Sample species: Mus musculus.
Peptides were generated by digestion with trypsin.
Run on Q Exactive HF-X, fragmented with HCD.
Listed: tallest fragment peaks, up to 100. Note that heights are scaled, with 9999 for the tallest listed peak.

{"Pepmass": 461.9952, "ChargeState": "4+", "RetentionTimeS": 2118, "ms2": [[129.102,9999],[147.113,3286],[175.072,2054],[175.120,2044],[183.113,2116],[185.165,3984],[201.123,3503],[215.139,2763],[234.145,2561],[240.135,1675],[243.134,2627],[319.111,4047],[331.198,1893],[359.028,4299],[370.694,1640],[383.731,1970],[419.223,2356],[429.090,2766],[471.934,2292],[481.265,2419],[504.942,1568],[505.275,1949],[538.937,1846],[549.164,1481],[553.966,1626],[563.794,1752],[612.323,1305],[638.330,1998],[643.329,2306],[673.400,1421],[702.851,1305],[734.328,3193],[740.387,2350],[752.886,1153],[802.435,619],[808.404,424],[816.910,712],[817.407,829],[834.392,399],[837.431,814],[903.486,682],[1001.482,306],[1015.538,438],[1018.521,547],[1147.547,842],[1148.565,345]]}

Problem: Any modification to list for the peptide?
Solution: No.

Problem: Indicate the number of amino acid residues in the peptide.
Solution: 15 amino acid residues.

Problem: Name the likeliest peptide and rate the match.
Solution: VLEVEKEDTEELRQK
How sure: 0.99

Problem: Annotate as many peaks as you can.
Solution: y1-H2O+ at 129.102 | y1+ at 147.113 | a2+ at 185.165 | y10++ at 638.330 | y5+ at 673.400 | y11++ at 702.851 | y6+ at 802.435 | y13-NH3++ at 808.404 | y13++ at 816.910 | y13++ M+1 at 817.407 | y7+ at 903.486 | y8-NH3+ at 1001.482 | y8+ at 1018.521 | y9+ at 1147.547